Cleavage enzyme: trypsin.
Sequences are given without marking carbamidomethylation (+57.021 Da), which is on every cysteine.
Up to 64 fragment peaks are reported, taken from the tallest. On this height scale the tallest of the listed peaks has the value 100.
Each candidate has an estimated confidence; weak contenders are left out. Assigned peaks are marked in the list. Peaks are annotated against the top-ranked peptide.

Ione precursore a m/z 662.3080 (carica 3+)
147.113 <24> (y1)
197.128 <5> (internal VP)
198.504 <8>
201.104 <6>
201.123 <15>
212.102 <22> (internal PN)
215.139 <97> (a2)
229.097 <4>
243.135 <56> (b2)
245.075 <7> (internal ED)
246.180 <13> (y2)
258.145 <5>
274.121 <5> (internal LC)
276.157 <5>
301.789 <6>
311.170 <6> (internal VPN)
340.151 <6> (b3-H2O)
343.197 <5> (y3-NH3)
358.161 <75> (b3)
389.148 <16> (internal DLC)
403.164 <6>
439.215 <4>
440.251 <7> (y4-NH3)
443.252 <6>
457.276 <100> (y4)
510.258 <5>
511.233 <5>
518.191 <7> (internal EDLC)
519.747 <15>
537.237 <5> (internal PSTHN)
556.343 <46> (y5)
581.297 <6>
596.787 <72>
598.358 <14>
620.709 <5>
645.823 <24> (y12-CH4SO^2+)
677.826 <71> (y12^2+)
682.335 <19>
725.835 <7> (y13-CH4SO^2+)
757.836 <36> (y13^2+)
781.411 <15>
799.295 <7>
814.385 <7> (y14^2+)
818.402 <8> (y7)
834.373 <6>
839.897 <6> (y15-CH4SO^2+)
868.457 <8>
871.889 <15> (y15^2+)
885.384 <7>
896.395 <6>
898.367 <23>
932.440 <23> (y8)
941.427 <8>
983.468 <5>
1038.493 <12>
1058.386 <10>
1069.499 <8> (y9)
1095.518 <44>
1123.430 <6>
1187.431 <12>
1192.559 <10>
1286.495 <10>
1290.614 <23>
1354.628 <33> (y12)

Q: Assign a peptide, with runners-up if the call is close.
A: LEDLCPSTHNM[Oxidation]DVPNVK (99%)
Looks chimeric with: MPGPCVTAAYEK, charge 2, m/z 662.31; its peaks: y3 439.215, y6 682.335, y7 781.411, y9 1038.493, y11 1192.559